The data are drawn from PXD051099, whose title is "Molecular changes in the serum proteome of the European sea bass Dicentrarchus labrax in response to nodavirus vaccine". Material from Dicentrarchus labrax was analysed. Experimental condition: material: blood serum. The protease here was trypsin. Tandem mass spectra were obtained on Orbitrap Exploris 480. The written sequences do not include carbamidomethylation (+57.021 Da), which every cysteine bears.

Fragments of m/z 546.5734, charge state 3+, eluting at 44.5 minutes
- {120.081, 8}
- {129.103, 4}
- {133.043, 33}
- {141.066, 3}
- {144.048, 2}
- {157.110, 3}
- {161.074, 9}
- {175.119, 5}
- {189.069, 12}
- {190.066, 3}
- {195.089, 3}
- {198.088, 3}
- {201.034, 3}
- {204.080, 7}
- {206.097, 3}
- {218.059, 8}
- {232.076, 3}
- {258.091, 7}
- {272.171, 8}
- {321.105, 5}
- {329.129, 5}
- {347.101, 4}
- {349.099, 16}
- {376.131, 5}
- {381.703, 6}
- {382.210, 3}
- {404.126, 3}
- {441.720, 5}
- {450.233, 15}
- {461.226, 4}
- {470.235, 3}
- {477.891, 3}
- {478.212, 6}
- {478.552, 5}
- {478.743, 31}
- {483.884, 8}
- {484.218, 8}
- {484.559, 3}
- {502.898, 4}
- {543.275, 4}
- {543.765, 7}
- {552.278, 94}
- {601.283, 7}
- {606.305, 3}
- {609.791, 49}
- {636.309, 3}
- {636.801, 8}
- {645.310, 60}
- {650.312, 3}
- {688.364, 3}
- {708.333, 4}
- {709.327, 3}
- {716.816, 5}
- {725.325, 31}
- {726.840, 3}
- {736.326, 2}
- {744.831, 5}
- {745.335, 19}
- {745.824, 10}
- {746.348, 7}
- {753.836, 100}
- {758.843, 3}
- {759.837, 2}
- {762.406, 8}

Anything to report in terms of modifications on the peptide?
No reportable modification.

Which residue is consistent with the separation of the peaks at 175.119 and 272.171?
A gap of 97.052 fits proline (P), residue mass 97.053.

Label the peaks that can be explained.
y1 +R (175.119); y2 +P (272.171); y7 (762.406); y7(2+) (381.703); y8(2+) +H (450.233); y9(2+) +G (478.743); y10(2+) +F (552.278); y11(2+) +D (609.791); y12(2+) +A (645.310); y13(2+) +C (725.325); y13(3+) (483.884); y14(2+) +G (753.836); b2 +MG (189.069); b3 +C (349.099); y1-18 (157.110); y8-17(2+) (441.720); y9-17(2+) (470.235); y10-17(2+) (543.765); y11-17(2+) (601.283); y12-18(2+) (636.309); y12-17(2+) (636.801); y13-17(2+) (716.816); y14-18(2+) (744.831); a2 (161.074); a3 (321.105); int. GC-28 (190.066); int. GH (195.089); int. CA-28 (204.080); int. GC (218.059); int. CA (232.076); int. CAD (347.101); int. GCAD (404.126); imm. F (120.081); imm. C(cam) (133.043); y13(3+)+i (484.218)

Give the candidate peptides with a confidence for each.
MGCADFGHGGGYRPR, probability 99%